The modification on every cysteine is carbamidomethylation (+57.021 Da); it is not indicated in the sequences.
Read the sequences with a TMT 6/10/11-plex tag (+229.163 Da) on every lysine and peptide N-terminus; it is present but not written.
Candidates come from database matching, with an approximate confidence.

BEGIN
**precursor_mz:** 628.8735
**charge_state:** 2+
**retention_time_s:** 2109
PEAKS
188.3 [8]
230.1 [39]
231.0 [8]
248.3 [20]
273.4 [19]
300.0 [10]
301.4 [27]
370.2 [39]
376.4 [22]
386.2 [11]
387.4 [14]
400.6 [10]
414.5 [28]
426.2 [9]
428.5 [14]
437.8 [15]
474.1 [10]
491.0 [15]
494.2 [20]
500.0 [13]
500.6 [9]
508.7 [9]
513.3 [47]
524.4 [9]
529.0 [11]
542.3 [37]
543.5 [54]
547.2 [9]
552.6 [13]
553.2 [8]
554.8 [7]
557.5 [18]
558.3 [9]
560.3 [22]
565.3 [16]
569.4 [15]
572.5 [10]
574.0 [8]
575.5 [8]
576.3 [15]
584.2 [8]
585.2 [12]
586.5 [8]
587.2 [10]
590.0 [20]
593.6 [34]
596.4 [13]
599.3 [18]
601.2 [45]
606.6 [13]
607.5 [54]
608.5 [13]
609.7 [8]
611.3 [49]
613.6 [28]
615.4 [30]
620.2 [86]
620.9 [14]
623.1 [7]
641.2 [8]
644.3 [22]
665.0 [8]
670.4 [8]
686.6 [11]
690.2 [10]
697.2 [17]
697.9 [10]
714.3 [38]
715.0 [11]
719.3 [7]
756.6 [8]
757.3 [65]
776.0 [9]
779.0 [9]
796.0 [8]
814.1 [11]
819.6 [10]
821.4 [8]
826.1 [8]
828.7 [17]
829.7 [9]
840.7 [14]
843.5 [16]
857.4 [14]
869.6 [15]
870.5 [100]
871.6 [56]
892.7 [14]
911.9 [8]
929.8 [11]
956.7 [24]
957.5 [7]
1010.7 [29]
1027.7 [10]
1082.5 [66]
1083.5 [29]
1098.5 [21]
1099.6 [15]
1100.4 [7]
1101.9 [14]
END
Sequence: ALETILPDR
Certainty: 99%
PTMs: only the fixed ones; Elemental formula: C53[13C]4H98N13[15N]O17; Bond coverage: 7 of 8; Species: Homo sapiens; Order not shown by the fragments: P7-D8
Marked peaks: 301.4 b1; 386.2 a2; 387.4 y3; 414.5 b2; 543.5 b3; 613.6 y5; 620.2 precursor-H2O^2+; 644.3 b4; 714.3 y6; 757.3 b5; 843.5 y7; 870.5 b6; 871.6 b6 M+1; 956.7 y8; 1082.5 b8; 1083.5 b8 M+1

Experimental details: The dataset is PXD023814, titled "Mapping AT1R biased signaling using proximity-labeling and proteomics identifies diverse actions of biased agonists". Source species: Homo sapiens. The study maps proteins near the angiotensin II type 1 receptor (AT1R) after stimulation with six ligands of different bias (full agonist, partial agonist, G protein-biased and beta-arrestin-biased agonists) at 90 s, 10 min and 60 min, using APEX peroxidase proximity labeling in receptor-overexpressing cells. Biotinylated proteins were enriched and quantified by multiplexed TMT proteomics, with four independent experiments per time point. Sample details: material: cells (streptavidin-enriched proximity-labeled proteins); genotype: doxycycline-inducible AT1R-APEX overexpression; extract: biotin-streptavidin enrichment; method: TMT multiplexed labeling, Orbitrap. Protease for the digest: trypsin. The spectra were recorded with CID fragmentation. Low-resolution MS/MS; allow 0.5 m/z on fragment masses.